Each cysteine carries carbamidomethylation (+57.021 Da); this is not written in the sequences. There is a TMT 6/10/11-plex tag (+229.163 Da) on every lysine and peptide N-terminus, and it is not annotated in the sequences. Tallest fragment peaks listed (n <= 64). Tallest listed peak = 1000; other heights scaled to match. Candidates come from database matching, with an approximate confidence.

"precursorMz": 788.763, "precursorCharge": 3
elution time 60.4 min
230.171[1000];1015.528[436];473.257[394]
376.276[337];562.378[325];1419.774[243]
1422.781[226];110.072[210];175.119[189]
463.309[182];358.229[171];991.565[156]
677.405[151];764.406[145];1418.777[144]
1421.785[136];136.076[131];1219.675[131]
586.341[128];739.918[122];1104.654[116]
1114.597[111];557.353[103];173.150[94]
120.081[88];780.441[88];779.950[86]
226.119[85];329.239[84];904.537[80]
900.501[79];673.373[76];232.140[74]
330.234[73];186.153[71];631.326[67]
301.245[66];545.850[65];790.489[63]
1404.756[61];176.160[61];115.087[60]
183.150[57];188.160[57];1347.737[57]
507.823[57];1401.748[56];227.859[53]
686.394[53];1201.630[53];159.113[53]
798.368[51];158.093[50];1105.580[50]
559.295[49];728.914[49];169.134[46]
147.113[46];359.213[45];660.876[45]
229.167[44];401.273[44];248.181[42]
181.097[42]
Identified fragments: intact tag at 230.171, a1 at 301.245, b1 at 329.239, y1 at 376.276, y5++ at 545.850, b3 at 557.353, y7++ at 660.876, b4 at 686.394
Top candidate: VLDEATADDDEVEKK
Chance of being right: 0.90
Not ruled out: -
Intensity explained: 22%
Backbone bonds with an ion: 6 of 14

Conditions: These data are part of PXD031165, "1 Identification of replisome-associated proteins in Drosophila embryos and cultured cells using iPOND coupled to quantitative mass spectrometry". The sample is from Drosophila melanogaster. Conditions of this sample: extract: iPOND streptavidin pull-down of EdU-labelled nascent chromatin; multiplexed conditions: EdU pulse and thymidine chase replicates. Proteolysis was carried out with trypsin. Fragmentation used: HCD.